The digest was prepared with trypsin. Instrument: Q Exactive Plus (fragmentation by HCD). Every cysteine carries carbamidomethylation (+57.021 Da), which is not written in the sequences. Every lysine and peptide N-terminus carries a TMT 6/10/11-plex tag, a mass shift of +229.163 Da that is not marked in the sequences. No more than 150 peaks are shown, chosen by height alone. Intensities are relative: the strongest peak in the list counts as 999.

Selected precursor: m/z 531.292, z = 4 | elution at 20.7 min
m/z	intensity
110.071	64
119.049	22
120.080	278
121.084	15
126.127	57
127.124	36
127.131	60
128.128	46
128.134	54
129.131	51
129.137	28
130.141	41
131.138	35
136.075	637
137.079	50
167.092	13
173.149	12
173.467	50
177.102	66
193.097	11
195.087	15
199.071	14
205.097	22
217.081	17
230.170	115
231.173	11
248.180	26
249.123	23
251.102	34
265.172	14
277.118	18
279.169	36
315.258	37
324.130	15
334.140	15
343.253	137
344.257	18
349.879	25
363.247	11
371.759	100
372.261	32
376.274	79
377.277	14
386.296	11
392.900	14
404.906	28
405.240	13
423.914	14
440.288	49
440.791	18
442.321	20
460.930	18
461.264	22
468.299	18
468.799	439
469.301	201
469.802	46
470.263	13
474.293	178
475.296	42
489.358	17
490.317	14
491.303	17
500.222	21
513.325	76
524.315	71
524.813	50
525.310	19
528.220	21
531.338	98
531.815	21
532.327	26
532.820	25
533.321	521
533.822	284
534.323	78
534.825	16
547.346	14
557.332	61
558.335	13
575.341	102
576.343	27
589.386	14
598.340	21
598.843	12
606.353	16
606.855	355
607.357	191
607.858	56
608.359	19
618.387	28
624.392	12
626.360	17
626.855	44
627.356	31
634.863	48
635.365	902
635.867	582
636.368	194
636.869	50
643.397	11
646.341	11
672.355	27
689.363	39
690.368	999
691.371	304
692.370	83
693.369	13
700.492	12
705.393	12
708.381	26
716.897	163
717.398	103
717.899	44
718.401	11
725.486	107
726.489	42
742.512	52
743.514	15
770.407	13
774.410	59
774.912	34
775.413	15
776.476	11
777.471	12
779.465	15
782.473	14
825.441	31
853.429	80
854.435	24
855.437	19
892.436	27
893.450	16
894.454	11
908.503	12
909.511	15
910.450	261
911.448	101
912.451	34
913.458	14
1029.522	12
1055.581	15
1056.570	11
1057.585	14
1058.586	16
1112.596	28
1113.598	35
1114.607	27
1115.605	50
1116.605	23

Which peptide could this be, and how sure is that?
1. IMTDYGFEGHPLRK (0.98)

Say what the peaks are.
y1 376.27
y4 742.51
y4 2+ 371.76
y5 2+ 440.29
y6 2+ 468.80
y7 2+ 533.32
y8 2+ 606.86
y8 3+ 404.91
y9 2+ 635.37
y9 3+ 423.91
y10 2+ 716.90
y11 2+ 774.41
b1 343.25
b2 474.29
b3 575.34
b4 690.37
b5 853.43
b6 910.45
y4-NH3 725.49
y4-NH3 2+ 363.25
y7-H2O 2+ 524.32
y8-NH3 2+ 598.34
y9-H2O 2+ 626.36
y9-NH3 2+ 626.86
y10-NH3 2+ 708.38
b3-H2O 557.33
b4-H2O 672.36
b6-H2O 892.44
a1 315.26
a3 547.35
a5 825.44
int GH-CO 167.09
int GF-CO 177.10
int GH 195.09
int TD-H2O 199.07
int GF 205.10
int TD 217.08
int FE-CO 249.12
int FE 277.12
int EGH 324.13
int GFE 334.14
immonium H 110.07
immonium F 120.08
immonium Y 136.08
whole tag 230.17
tag reporter 126.13
tag reporter 127.12
tag reporter 127.13
tag reporter 128.13
tag reporter 128.13
tag reporter 129.13
tag reporter 129.14
tag reporter 130.14
tag reporter 131.14
immonium F M+1 121.08
immonium Y M+1 137.08
whole tag M+1 231.17
b1 M+1 344.26
y4 2+ M+1 372.26
y1 M+1 377.28
y8 3+ M+1 405.24
y5 2+ M+1 440.79
y6 2+ M+1 469.30
y6 2+ M+2 469.80
b2 M+1 475.30
y7-H2O 2+ M+1 524.81
y7-H2O 2+ M+2 525.31
y7 2+ M+1 533.82
y7 2+ M+2 534.32
y7 2+ M+3 534.83
b3-H2O M+1 558.34
b3 M+1 576.34
y8-NH3 2+ M+1 598.84
y8 2+ M+1 607.36
y8 2+ M+2 607.86
y8 2+ M+3 608.36
y9-NH3 2+ M+1 627.36
y9 2+ M+1 635.87
y9 2+ M+2 636.37
y9 2+ M+3 636.87
b4 M+1 691.37
b4 M+2 692.37
b4 M+3 693.37
y10 2+ M+1 717.40
y10 2+ M+2 717.90
y10 2+ M+3 718.40
y4-NH3 M+1 726.49
y4 M+1 743.51
y11 2+ M+1 774.91
y11 2+ M+2 775.41
b5 M+1 854.44
b5 M+2 855.44
b6 M+1 911.45
b6 M+2 912.45
b6 M+3 913.46

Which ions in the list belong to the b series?
b1, b2, b3, b4, b5 and b6.

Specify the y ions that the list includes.
y1, y4, y5, y6, y7, y8, y9, y10 and y11.